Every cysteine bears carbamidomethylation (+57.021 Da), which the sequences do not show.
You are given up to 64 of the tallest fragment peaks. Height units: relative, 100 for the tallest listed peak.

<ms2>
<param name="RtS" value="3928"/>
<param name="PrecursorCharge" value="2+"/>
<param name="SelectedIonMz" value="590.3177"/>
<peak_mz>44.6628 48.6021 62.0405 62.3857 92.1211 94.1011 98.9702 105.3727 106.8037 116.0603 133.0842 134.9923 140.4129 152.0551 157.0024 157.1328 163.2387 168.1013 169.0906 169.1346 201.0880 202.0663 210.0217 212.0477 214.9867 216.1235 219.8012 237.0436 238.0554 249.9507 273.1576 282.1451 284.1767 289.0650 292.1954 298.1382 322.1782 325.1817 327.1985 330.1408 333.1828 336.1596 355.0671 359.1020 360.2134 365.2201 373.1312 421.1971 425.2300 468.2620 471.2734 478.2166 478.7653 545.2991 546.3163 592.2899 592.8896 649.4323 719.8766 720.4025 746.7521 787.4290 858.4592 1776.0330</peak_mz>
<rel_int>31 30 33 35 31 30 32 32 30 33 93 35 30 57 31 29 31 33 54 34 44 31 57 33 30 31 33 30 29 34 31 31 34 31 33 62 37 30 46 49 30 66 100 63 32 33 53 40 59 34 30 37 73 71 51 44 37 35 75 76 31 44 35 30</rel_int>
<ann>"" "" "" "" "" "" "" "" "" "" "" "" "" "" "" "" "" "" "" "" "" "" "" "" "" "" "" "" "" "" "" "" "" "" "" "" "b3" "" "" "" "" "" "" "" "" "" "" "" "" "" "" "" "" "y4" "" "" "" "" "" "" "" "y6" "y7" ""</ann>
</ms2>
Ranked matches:
#1 (-17.03)-QLPAELQELR [90%]
Elemental formula: C52H86N14O17; Calculated mass: 1178.6295 Da; Mass error: -7.4 ppm; Bond coverage: 3 of 9; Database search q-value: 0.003; Taxon: Chlamydomonas reinhardtii

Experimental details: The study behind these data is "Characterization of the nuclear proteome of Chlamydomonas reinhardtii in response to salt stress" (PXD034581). Source organism: Chlamydomonas reinhardtii. Sample conditions: strain: CC-503 cw92 mt+; material: cells; extract: nuclear proteins; medium: TAP medium; time: 24 h. enzyme=trypsin. Data were collected on maXis.